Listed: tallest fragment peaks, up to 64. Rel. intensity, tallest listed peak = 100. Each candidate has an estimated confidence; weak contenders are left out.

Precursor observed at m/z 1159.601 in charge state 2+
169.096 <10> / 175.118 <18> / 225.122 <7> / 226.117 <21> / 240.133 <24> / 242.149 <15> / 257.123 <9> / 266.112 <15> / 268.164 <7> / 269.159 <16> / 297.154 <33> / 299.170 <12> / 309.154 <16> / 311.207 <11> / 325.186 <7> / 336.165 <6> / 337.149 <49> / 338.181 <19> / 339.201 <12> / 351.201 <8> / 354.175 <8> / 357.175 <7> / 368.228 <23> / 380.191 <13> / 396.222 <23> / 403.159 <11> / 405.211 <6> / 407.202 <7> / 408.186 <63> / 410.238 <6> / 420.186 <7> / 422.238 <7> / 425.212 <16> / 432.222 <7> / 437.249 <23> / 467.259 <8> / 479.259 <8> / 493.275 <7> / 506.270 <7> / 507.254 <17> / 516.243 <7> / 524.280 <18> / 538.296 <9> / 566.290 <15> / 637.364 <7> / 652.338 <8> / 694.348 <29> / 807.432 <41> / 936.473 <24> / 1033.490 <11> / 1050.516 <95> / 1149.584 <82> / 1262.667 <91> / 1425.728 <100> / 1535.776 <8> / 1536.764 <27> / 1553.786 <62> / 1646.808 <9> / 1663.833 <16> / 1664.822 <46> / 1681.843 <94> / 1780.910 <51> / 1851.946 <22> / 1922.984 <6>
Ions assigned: 175.118 y1 | 338.181 y2 | 437.249 y3 | 566.290 y4 | 694.348 y5 | 807.432 y6 | 936.473 y7 | 1050.516 y8 | 1149.584 y9 | 1262.667 y10 | 1425.728 y11 | 1553.786 y12 | 1681.843 y13 | 1780.910 y14 | 1851.946 y15 | 1922.984 y16 | 242.149 b2 | 299.170 b3 | 396.222 b4 | 467.259 b5 | 538.296 b6 | 637.364 b7 | 1033.490 y8-NH3 | 1535.776 y12-H2O | 1536.764 y12-NH3 | 1663.833 y13-H2O | 1664.822 y13-NH3 | 225.122 b2-NH3 | 368.228 a4 | 169.096 internal-PA | 226.117 internal-GPA | 240.133 internal-PAA | 257.123 internal-QQ | 297.154 internal-GPAA | 339.201 internal-PAAV | 354.175 internal-QGPA | 357.175 internal-NEI | 405.211 internal-QYL | 420.186 internal-QQY
Top hit: IQGPAAVQQYLVNEIQEVYR
Confidence: 0.99
Competing matches: none
Elemental formula: C104H164N28O32
Share of listed intensity explained: 76%
Bonds covered: 18 of 19
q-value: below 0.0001
Measured neutral mass: 2317.187 Da
Residues the ladder does not order: I1-Q2

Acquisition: In terms of species, the sample is from Flavobacterium johnsoniae UW101. Protease: trypsin. Source instrument: Orbitrap Fusion Lumos.